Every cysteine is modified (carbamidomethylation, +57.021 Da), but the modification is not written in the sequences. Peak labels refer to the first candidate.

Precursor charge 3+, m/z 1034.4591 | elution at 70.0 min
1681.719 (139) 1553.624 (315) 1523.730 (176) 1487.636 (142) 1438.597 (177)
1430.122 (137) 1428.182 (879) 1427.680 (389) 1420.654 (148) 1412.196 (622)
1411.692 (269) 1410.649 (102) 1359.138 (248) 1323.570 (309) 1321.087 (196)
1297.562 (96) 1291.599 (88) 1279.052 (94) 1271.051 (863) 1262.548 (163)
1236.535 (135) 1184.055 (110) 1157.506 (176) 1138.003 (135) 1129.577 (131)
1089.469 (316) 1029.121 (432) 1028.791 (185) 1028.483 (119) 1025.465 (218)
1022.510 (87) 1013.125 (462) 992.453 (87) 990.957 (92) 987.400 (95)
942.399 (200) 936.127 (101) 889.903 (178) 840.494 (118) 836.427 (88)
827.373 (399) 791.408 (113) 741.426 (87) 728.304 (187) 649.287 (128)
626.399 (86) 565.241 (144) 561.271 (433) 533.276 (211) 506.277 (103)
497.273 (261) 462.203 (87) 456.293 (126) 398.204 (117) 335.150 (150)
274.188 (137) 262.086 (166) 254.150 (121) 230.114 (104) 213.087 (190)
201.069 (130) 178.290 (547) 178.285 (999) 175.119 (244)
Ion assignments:
175.119 → y1 +R
335.150 → y2 +C
565.241 → y4 +TE
728.304 → y5 +Y
827.373 → y6 +V
942.399 → y7 +D
1089.469 → y8 +F
1236.535 → y9 +F
1323.570 → y10 +S
1438.597 → y11 +D
1553.624 → y12 +D
1681.719 → y13 +K
1271.051 → y21(2+)
462.203 → b4
561.271 → b5 +V
1129.577 → b11
1420.654 → b13 +CM
889.903 → b16(2+) +KDD
1138.003 → b20(2+)
1262.548 → y21-NH3(2+)
398.204 → b4-CH4SO
497.273 → b5-CH4SO
533.276 → a5
1013.125 → precursor-CH4SO(3+)
1028.791 → precursor-NH3(3+)
1029.121 → precursor-NH3(3+)+i
Peptide call: KDAM(+15.99)VPMGGLLCMKDDSFFDVYTECR
Confidence in the match: 99%
Molecular formula: C132H205N33O43S5; Monoisotopic mass: 3100.3473 Da; Precursor error: +2.6 ppm; Intensity explained: 46%; Source protein: Tryptophanase (tnaA, Q8XB34); Position in protein: 270-295; Protein's organism: Escherichia coli; Measured neutral mass: 3100.355 Da; Order taken from the database: K1-M4, P6-L11, C12-M13, T23-E24

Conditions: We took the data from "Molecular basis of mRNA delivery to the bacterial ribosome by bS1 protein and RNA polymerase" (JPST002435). The origin of the sample is Escherichia coli. Sample conditions: fraction: peptide SEC fraction 7. Proteolysis: trypsin. Precursors were fragmented using HCD; instrument: Orbitrap Fusion Lumos.